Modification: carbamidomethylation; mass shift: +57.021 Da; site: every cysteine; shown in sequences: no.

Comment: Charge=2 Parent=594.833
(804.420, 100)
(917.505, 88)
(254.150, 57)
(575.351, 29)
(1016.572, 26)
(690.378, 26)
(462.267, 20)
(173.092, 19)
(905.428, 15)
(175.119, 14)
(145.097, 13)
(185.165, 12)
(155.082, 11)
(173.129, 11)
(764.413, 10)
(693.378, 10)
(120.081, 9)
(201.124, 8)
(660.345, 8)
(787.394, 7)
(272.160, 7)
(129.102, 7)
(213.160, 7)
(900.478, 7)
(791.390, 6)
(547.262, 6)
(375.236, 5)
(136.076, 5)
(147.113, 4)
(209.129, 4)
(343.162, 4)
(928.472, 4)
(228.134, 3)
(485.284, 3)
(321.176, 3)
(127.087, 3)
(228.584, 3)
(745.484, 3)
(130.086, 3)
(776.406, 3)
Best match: ATVLNDLSSLR, near certain
Intensity explained: 81% | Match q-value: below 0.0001 | Taxon: Homo sapiens | Order not shown by the fragments: A1-T2, S9-L10
Fragment assignments:
(804.420, 100) "y7"
(917.505, 88) "y8"
(254.150, 57) "b3-H2O"
(575.351, 29) "y5"
(1016.572, 26) "y9"
(690.378, 26) "y6"
(462.267, 20) "y4"
(173.092, 19) "b2"
(905.428, 15) "n/a"
(175.119, 14) "y1"
(145.097, 13) "a2"
(185.165, 12) "internal VL-CO"
(155.082, 11) "b2-H2O"
(173.129, 11) "internal TV-CO"
(764.413, 10) "n/a"
(693.378, 10) "n/a"
(120.081, 9) "n/a"
(201.124, 8) "internal TV"
(660.345, 8) "n/a"
(787.394, 7) "y7-NH3"
(272.160, 7) "b3"
(129.102, 7) "n/a"
(213.160, 7) "internal VL"
(900.478, 7) "y8-NH3"
(791.390, 6) "n/a"
(547.262, 6) "n/a"
(375.236, 5) "y3"
(136.076, 5) "n/a"
(147.113, 4) "n/a"
(209.129, 4) "n/a"
(343.162, 4) "internal LND"
(928.472, 4) "n/a"
(228.134, 3) "internal LN"
(485.284, 3) "n/a"
(321.176, 3) "n/a"
(127.087, 3) "n/a"
(228.584, 3) "n/a"
(745.484, 3) "n/a"
(130.086, 3) "n/a"
(776.406, 3) "n/a"

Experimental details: The material is from Homo sapiens. Sample conditions: material: stress granule immunoprecipitate; genotype: FUS P525L; treatment: anti-GFP pull-down (GFP-G3BP1); stress: sodium arsenite 0.5 mM. Digestion of the proteins employed trypsin. Fragmentation: HCD; instrument: Orbitrap Exploris 480.